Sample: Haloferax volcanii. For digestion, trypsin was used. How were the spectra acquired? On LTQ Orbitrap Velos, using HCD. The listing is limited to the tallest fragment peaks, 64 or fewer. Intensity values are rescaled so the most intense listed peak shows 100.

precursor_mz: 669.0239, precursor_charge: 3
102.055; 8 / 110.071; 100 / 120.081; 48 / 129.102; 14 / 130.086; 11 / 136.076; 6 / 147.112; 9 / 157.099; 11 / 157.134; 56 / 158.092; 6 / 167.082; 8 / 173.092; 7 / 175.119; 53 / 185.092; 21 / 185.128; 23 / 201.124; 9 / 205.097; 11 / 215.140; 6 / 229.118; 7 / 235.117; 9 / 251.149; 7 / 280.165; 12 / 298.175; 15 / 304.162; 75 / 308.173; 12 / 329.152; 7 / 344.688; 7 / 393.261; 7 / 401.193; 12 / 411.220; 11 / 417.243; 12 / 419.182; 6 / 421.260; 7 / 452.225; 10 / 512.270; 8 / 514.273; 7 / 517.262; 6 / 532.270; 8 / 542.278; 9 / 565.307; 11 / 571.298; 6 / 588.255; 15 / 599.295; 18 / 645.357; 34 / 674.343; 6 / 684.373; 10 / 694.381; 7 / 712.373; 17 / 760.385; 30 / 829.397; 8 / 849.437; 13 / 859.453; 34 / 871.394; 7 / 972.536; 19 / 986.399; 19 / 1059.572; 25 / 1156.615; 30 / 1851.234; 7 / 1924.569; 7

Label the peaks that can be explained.
immonium H (110.071), y2 (304.162), y1 (175.119), immonium F (120.081), y5 (645.357), y7 (859.453), y6 (760.385), y10 (1156.615), y9 (1059.572), internal PS (185.092), y8 (972.536), b6 (599.295), b7 (712.373), internal PSL (298.175), b8 (849.437), internal PSL-H2O (280.165), internal HLG (308.173), internal PS-CO (157.099), b2 (205.097), internal HP (235.117), b5 (542.278), internal SL (201.124), internal PSLVD (512.270), immonium E (102.055), y4 (532.270), internal PS-H2O (167.082), internal DL (229.118), internal HL (251.149), a6 (571.298), y1-NH3 (158.092), b10^2+ (517.262), y3 (419.182)

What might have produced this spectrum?
FGSHLGIHPSLVDLLDER
Chance of being right: 99%

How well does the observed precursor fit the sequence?
Calc. m/z 669.0216, error +3.5 ppm.

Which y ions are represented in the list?
y1, y2, y3, y4, y5, y6, y7, y8, y9 and y10.